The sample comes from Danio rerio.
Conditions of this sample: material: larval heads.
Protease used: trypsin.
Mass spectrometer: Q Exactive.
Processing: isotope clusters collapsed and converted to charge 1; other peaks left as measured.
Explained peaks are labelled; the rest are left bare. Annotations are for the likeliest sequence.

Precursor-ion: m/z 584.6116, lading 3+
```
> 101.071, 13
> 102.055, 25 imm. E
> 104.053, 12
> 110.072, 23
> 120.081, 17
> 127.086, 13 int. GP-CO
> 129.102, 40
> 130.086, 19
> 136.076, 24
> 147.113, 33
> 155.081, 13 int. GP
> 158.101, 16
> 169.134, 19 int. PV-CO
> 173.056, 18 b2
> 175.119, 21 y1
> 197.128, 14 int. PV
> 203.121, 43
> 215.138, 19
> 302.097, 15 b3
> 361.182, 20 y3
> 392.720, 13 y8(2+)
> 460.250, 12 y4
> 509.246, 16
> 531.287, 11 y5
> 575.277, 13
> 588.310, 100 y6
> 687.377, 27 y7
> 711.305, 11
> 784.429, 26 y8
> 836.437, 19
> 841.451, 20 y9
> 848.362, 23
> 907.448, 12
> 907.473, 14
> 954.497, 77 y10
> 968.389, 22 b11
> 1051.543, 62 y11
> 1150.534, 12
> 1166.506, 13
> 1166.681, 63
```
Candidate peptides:
#1 DGETGPSGPP[Oxidation]GPVGAVGER (highly likely)
Modifications: oxidation on P10; Elemental formula: C72H114N22O29; Error: +0.4 ppm; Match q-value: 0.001; Protein: Collagen type II, alpha 1 (col2a1a, Q2LDA1); Location: 639-657; Organism: Danio rerio; Precursor neutral mass: 1750.813 Da